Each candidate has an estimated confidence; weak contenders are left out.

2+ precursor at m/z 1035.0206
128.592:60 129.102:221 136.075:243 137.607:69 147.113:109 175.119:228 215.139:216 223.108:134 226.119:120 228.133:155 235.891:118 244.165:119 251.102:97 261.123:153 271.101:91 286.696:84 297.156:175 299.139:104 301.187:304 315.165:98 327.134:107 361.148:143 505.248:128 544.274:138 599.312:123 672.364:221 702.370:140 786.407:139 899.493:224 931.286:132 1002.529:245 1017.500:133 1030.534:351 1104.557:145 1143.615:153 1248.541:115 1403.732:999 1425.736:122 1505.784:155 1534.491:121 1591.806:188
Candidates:
1. AGVSYSTPYIMINKQDGPK, high, 99%
Modifications: none | Molecular formula: C92H145N23O29S | Calculated mass: 2068.0299 Da | Bonds covered: 13 of 18 | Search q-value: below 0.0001
Peaks accounted for: 129.102: y_1-H2O | 136.075: imm. Y | 147.113: y_1 | 223.108: SY-CO internal | 228.133: b_3 | 244.165: y_2 | 251.102: SY internal | 261.123: PY internal | 297.156: b_4-H2O | 301.187: y_3 | 315.165: b_4 | 505.248: PYIM internal | 544.274: y_5 | 672.364: y_6 | 702.370: y_12^2 | 786.407: y_7 | 899.493: y_8 | 1030.534: y_9 | 1143.615: y_10 | 1403.732: y_12 | 1591.806: y_14

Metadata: The material is from Prevotella intermedia ATCC 25611 = DSM 20706. Conditions of this sample: strain: ATCC 25611; medium: brain-heart infusion and tryptic soy broth with hemin, vitamin K and cysteine; time: 24 h growth. Enzyme used for proteolysis: trypsin. Instrument of acquisition: Orbitrap Fusion Lumos.